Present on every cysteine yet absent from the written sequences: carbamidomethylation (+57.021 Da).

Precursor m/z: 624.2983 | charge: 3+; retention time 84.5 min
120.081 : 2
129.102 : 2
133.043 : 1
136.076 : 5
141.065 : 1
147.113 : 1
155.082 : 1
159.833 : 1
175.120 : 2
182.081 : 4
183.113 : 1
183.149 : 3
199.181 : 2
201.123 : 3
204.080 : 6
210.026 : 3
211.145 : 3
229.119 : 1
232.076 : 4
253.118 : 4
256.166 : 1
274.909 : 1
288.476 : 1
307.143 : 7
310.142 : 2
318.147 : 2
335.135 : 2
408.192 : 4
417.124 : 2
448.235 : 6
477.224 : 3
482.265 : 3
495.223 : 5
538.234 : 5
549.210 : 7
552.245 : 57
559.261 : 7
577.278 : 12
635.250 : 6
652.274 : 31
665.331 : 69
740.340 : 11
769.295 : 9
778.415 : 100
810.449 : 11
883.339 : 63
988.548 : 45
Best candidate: CAPGYYGNPLLIGSTCK
Match confidence: 0.99
Mods: only the fixed ones; Monoisotopic mass: 1869.8753 Da; Precursor error: -1.2 ppm; Bond coverage: 11 of 16
Ion assignments:
129.10  y1-H2O
133.04  a1
136.08  imm. Y
147.11  y1
155.08  internal PG
183.15  internal PL-CO
204.08  a2
211.15  internal PL
232.08  b2
307.14  y2
318.15  internal PGY
335.14  internal YGN
408.19  y3
495.22  y4
549.21  b5
552.25  y5
652.27  internal PGYYGN
665.33  y6
769.30  b7
778.42  y7
883.34  b8
988.55  y9

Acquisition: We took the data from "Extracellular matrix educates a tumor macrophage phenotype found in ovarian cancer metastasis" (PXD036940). Sample organism: Homo sapiens. Conditions of this sample: clinical group: ovarian cancer metastasis; extract: ECM enrichment, urea solubilization, trypsin digest. The peptides come from proteins digested with trypsin. Source instrument: Q Exactive.